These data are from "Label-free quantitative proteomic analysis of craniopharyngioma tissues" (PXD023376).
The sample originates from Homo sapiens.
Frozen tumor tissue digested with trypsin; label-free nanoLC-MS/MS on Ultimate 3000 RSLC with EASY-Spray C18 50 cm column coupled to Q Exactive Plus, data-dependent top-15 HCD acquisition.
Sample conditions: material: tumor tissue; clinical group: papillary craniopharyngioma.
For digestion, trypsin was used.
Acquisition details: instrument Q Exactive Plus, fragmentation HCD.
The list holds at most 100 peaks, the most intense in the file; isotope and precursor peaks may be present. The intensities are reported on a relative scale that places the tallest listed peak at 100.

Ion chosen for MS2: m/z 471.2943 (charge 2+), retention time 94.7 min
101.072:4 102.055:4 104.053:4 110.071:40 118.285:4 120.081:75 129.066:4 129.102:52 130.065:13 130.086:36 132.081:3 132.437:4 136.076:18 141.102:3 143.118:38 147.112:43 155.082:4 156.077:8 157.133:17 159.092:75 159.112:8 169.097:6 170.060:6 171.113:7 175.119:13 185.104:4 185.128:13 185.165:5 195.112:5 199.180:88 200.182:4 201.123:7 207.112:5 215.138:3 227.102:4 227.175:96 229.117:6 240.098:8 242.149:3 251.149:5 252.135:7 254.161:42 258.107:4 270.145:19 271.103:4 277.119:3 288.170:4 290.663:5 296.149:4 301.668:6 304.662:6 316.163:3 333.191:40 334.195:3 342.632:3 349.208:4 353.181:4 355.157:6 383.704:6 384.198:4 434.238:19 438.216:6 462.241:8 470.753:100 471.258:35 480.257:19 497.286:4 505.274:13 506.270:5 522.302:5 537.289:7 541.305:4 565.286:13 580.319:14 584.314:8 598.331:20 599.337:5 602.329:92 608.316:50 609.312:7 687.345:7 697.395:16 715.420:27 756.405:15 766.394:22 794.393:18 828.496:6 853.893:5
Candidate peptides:
  ILIPATWK (confident)
Elemental formula: C47H76N10O10
Precursor error: -0.6 ppm
Matched intensity: 43%
Organism: Homo sapiens
Precursor neutral mass: 940.574 Da
Assigned peaks: b2 at 227.175; y5 at 602.329; a2 at 199.180; W immonium at 159.092; y1-18 at 129.102; y1 at 147.112; y2 at 333.191; y1-17 at 130.086; y3 at 434.238; internal PAT at 270.145; y6-18 at 697.395; y4 at 505.274; y5-18 at 584.314; internal PAT-18 at 252.135; y7 at 828.496; internal PA at 169.097; y5^2+ at 301.668; y6-18^2+ at 349.208; a2 isotope at 200.182; y2 isotope at 334.195; internal PA-28 at 141.102; y2-17 at 316.163